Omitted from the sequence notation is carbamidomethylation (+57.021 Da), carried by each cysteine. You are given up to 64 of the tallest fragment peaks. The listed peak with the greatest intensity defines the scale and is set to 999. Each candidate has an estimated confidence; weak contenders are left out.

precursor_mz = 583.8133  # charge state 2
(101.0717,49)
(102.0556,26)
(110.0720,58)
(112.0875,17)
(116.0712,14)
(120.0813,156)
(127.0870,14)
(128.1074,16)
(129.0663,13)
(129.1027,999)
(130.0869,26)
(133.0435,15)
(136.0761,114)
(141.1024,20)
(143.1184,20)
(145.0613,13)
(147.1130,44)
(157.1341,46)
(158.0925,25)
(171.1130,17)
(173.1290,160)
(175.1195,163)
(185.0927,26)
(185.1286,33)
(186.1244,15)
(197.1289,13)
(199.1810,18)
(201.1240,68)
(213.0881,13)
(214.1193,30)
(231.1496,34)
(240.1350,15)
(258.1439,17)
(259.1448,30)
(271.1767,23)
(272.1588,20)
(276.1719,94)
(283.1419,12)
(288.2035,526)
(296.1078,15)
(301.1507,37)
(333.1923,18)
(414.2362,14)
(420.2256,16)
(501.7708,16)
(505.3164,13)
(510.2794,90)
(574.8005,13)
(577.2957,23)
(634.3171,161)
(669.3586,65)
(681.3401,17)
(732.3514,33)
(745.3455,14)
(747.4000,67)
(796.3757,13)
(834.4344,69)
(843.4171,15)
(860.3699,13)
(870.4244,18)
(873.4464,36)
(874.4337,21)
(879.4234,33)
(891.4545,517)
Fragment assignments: 175.1195 = y(1)+ +R, 288.2035 = y(2)+ +I, 577.2957 = y(5)+ +SSD, 634.3171 = y(6)+ +G, 747.4000 = y(7)+ +I, 834.4344 = y(8)+ +S, 891.4545 = y(9)+ +G, 510.2794 = y(10)++ +K, 276.1719 = b(2)+ +FK, 333.1923 = b(3)+ +G, 420.2256 = b(4)+ +S, 879.4234 = b(9)+, 158.0925 = y(1)-NH3+, 271.1767 = y(2)-NH3+, 873.4464 = y(9)-H2O+, 874.4337 = y(9)-NH3+, 501.7708 = y(10)-NH3++, 259.1448 = b(2)-NH3+, 143.1184 = internal IG-CO, 145.0613 = internal GS, 171.1130 = internal IG, 173.1290 = internal SI-CO, 186.1244 = internal KG, 201.1240 = internal SI, 240.1350 = internal GSI-H2O, 258.1439 = internal GSI, 112.0875 = imm R-NH3, 120.0813 = imm F
Top candidate: FKGSIGSSDIR
Assignment confidence: firm
Competing matches: nothing close
Bonds covered: 8 of 10; Protein: Microsomal triglyceride transfer protein large subunit (MTTP, P55157); Protein positions: 415-425; Stretches of unproven order: S7-D9

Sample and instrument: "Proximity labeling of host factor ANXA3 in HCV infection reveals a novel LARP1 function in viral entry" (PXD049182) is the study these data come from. The sample: organism: Homo sapiens; hepatitis C virus; strain: Huh7.5; material: cell lysate streptavidin pull-down; extract: biotinylated proteins, streptavidin enrichment, in-gel trypsin digest. Proteins were cut into peptides with trypsin. The measurements used Q Exactive as the mass spectrometer and HCD for fragmentation.